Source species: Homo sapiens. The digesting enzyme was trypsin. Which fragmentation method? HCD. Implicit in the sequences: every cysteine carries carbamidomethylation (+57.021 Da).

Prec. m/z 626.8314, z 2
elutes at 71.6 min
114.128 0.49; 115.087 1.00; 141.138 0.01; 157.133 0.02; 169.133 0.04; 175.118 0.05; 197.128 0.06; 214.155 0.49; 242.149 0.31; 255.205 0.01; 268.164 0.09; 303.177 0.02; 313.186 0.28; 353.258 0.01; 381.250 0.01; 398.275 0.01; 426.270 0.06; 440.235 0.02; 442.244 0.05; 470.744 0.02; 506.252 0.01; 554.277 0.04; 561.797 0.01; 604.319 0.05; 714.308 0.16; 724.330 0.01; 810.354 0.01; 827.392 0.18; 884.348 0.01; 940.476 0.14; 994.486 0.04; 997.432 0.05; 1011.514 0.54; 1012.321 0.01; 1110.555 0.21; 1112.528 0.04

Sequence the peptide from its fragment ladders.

Precursor (2+) at m/z 626.8314: neutral mass 1251.648 Da.

y series, reading in from the C-terminus, initial value water plus a proton (19.018):
y1 175.118: +156.100 = R
y2 303.177: +128.059 = Q
y3 440.235: +137.058 = H
y4 554.277: +114.042 = N
y5 714.308: +160.031 = C(+57.02)
y6 827.392: +113.084 = L/I
y7 940.476: +113.084 = L/I
y8 1011.514: +71.038 = A
Delta mass, final y ion to intact peptide (MH+): 241.14 = a gap that could be L/I + Q

b ladder from the N-terminus, baseline proton = 1.007:
b2 242.149: +241.142 = a gap that could be L/I + Q
b3 313.186: +71.037 = A
b4 426.270: +113.084 = L/I

Partial sequence: [241.142]ALLCNHQR. Each L may be isoleucine.

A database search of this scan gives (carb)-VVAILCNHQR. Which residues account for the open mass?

241.142 Da is (carb)-VV, whose residues add up to 241.143.
The peptide's calculated mass is 1251.651 Da.

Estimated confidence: confident
What each peak is: [(115.087, "a1"), (175.118, "y1"), (214.155, "a2"), (242.149, "b2"), (303.177, "y2"), (313.186, "b3"), (398.275, "a4"), (426.270, "b4"), (440.235, "y3"), (470.744, "y7^2"), (554.277, "y4"), (714.308, "y5"), (827.392, "y6"), (940.476, "y7"), (994.486, "y8-NH3"), (1011.514, "y8")]